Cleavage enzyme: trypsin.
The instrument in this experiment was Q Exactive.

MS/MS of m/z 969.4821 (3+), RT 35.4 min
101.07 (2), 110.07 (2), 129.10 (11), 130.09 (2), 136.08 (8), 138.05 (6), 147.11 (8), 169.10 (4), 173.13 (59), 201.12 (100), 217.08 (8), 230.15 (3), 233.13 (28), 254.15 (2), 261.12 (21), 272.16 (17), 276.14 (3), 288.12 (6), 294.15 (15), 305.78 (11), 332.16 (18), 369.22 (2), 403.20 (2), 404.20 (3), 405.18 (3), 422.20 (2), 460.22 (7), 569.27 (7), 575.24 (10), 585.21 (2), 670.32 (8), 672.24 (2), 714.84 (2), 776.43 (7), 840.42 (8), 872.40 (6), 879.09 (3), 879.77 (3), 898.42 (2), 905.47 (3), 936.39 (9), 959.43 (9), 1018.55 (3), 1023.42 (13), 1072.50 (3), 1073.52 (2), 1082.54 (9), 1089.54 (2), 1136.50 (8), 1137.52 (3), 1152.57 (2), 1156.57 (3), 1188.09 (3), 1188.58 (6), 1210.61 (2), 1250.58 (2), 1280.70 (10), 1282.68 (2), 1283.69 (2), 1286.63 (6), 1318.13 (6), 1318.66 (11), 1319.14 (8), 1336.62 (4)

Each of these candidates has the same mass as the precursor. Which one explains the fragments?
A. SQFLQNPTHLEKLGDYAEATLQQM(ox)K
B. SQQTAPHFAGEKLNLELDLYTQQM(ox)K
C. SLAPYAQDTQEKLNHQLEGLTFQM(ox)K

C: SLAPYAQDTQEKLNHQLEGLTFQM(ox)K. Matches (b and y ions) = 3 for A, 3 for B and 14 for C.

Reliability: confident, 99%
Peaks accounted for:
y1 +K	147.11
y2 +M(ox)	294.15
y3 +Q	422.20
y4 +F	569.27
y5 +T	670.32
y7 +GL	840.42
y9 +LE	1082.54
y10 +Q	1210.61
y19^2+	1152.57
y20^2+ +A	1188.09
y22^2+ +PY	1318.13
y22^3+	879.09
b2 +SL	201.12
b3 +A	272.16
b4 +P	369.22
y1-H2O	129.10
y1-NH3	130.09
y2-CH4SO	230.15
y2-H2O	276.14
y3-H2O	404.20
y3-NH3	405.18
y7-CH4SO	776.43
y8-CH4SO	905.47
y9-CH4SO	1018.55
b3-H2O	254.15
b13-NH3^2+	714.84
a2	173.13
internal AP	169.10
internal DT	217.08
internal PY-CO	233.13
internal PY	261.12
internal APY	332.16
internal APYA	403.20
internal PYAQ	460.22
internal PYAQD	575.24
immonium Q	101.07
immonium H	110.07
immonium Y	136.08